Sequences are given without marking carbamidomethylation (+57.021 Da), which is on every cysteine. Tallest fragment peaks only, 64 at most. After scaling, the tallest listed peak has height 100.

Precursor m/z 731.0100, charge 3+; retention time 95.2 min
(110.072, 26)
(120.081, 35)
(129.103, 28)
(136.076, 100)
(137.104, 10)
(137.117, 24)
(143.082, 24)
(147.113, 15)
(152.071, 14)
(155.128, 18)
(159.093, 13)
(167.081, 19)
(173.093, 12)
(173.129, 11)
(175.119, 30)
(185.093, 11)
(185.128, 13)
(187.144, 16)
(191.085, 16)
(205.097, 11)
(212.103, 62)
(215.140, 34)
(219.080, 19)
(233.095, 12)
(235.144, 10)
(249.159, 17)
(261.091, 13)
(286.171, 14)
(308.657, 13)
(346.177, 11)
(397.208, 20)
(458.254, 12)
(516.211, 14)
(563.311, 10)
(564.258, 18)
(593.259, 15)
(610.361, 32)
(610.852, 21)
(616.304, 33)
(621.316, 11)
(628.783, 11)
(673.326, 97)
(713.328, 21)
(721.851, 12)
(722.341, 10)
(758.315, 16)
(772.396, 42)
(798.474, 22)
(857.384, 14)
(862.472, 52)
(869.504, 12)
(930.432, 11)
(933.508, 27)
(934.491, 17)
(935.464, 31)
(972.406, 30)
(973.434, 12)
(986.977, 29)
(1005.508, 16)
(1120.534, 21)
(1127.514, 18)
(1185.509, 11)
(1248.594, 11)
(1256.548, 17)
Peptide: NEHVDYVDVGGAYVGPTQN(deam)R
How sure: 65%
Lower-ranked matches: NEHVDYVDVGGAYVGPTQ(deam)NR (confidence 30%)
Too few site-determining ions to place the modification firmly.
From protein: Amine oxidase [flavin-containing] A (MAOA, P21397)
Ion assignments for the leading candidate:
175.119  y1
616.304  y5
308.657  y5++
673.326  y6
772.396  y7
935.464  y8
1120.534  y11
758.315  b6
857.384  b7
972.406  b8
1185.509  b11
593.259  b11++
1256.548  b12
628.783  b12++
110.072  Imm-H
136.076  Imm-Y

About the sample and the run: Organism: Homo sapiens. Experimental condition: material: prostate tissue, FFPE radical prostatectomy; method: Super-SILAC spike-in standard, Q Exactive; extract: whole cell protein extract, FASP digest, SAX fractionation. Enzyme: trypsin. The method of fragmentation was HCD.